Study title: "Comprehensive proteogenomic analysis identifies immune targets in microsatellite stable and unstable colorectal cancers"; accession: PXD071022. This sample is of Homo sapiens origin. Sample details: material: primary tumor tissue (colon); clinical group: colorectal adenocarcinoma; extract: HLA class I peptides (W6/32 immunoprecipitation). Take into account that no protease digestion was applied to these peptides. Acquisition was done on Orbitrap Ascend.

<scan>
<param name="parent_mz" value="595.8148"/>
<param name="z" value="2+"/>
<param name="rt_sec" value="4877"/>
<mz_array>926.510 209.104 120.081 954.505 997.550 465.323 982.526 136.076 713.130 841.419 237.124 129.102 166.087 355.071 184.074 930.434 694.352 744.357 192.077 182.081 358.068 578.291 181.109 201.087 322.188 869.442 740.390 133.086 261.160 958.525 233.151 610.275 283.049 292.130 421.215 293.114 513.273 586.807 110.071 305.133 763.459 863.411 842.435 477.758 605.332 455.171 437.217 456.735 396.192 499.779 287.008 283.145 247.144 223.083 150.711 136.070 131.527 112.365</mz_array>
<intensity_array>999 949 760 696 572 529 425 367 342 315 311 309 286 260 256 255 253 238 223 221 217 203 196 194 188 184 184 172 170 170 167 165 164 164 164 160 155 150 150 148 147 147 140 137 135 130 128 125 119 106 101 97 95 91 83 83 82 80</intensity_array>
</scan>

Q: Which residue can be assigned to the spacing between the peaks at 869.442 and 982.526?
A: Subtraction gives 113.084, which matches the residue mass of leucine or isoleucine (L/I) (113.084).

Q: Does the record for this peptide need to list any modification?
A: No.

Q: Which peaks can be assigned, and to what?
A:
- 166.087: y1 +F
- 237.124: y2 +A
- 869.442: y7
- 982.526: y8 +I
- 209.104: b2 +AH
- 322.188: b3 +I
- 694.352: b6 +EKD
- 841.419: b7 +F
- 421.215: b7^2+
- 954.505: b8 +I
- 477.758: b8^2+
- 513.273: b9^2+ +A
- 181.109: a2
- 926.510: a8
- 586.807: precursor-H2O^2+
- 110.071: H immonium
- 120.081: F immonium

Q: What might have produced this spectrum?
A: AHIEKDFIAF
Certainty: 0.99

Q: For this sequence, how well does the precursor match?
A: From the calculated m/z, 595.8139, an error of +1.6 ppm follows.